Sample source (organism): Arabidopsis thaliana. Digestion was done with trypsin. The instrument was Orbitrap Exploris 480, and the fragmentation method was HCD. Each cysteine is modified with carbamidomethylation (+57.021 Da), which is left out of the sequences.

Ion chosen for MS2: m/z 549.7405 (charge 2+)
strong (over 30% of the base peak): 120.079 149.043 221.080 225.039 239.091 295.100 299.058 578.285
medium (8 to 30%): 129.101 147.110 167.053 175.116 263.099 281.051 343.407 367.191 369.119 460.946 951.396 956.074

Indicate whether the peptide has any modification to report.
No, none to report.

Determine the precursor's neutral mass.
Computed: 1097.466 Da. Method: (m/z − 1.00728) × 2.

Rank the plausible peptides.
FDEEPNYGK
Confidence in the match: 0.99

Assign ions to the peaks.
Imm-F: 120.079
y5: 578.285
b2: 263.099
y1-H2O: 129.101
y8: 951.396
y3: 367.191
y1: 147.110